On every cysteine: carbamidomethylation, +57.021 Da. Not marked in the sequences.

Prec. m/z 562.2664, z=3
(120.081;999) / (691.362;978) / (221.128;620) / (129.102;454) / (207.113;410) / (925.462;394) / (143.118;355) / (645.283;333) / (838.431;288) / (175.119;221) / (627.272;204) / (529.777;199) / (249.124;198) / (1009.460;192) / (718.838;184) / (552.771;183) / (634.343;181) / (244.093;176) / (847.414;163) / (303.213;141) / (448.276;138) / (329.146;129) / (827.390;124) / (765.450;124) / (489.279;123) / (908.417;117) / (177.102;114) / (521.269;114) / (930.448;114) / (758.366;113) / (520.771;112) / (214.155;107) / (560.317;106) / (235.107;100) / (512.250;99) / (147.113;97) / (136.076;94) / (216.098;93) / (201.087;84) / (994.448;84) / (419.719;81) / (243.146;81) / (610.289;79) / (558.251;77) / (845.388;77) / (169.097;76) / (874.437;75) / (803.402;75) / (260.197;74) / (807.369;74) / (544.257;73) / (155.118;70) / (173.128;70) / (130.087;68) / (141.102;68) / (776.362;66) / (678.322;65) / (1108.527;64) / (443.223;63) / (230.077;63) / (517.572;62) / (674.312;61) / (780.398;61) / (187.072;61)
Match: TFAEQVTTEEMN[+0.9840]KR [high]
Modifications: deamidation on N12 | Formula: C70H113N19O27S | Share of listed intensity explained: 29% | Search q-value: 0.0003 | Measured neutral mass: 1683.777 Da | Order not fixed by the main ion series: T1-F2, A3-Q5, E10-N12
Explained peaks: 120.081 is F immonium, 175.119 is y1, 221.128 is a2, 249.124 is b2, 303.213 is y2, 329.146 is AEQ internal, 610.289 is y10-NH3^2, 674.312 is y11-H2O^2, 678.322 is y5, 718.838 is y12^2, 807.369 is y6, 908.417 is y7, 1009.460 is y8, 1108.527 is y9

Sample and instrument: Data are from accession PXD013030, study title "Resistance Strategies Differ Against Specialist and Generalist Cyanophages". Sample details: organism: Synechococcus; treatment: cyanophage infection. The protease used was trypsin. How were the spectra acquired? On Q Exactive, using HCD.